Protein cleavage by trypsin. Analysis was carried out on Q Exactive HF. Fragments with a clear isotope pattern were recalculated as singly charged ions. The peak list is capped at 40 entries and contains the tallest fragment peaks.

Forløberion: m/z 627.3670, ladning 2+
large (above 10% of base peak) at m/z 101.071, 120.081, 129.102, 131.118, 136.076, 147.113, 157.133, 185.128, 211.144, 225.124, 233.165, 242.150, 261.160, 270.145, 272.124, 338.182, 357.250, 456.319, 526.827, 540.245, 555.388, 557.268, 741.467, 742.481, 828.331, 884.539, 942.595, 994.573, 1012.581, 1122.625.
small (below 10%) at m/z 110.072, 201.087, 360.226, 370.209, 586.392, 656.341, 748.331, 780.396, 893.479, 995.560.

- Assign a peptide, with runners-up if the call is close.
  LQQE[+14.0157]WVVPLK
Certainty: very likely

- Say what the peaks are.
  [(357.250, "y3"), (242.150, "b2"), (1012.581, "y8"), (456.319, "y4"), (147.113, "y1"), (272.124, "int. QE[+14.0157]"), (225.124, "b2-NH3"), (101.071, "imm Q"), (994.573, "y8-H2O"), (1122.625, "y9-H2O"), (741.467, "y6"), (129.102, "y1-H2O"), (555.388, "y5"), (211.144, "int. PL"), (557.268, "int. QE[+14.0157]WV"), (370.209, "b3"), (995.560, "y8-NH3")]